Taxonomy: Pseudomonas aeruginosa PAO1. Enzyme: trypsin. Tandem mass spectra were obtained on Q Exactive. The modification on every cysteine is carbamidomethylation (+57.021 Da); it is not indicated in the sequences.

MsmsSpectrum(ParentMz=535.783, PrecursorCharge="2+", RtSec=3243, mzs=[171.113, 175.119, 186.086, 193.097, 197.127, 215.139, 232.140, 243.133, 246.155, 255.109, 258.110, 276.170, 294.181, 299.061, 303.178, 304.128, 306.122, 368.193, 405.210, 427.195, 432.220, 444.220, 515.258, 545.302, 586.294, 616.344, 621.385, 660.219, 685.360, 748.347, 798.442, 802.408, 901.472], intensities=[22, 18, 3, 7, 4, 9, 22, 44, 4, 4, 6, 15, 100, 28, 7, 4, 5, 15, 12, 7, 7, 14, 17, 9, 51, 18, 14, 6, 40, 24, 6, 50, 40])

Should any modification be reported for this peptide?
No reportable modification.

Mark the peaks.
  175.119 y1
  186.086 b3
  232.140 y2
  255.109 b4-H2O
  368.193 b5-H2O
  427.195 y4-NH3
  444.220 y4
  515.258 y5
  586.294 y6
  685.360 y7
  798.442 y8

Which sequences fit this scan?
GAGSLVAAPDGR
Posterior probability: 0.99

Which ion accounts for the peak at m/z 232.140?
m/z 232.140 is identified as y2, representing the last 2 residues (GR), charge 1+.

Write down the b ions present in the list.
b3.

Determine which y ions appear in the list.
y1, y2, y4, y5, y6, y7 and y8.

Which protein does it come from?
Bifunctional NAD(P)H-hydrate repair enzyme (nnrD, Q9HUL5), residues 411 to 422.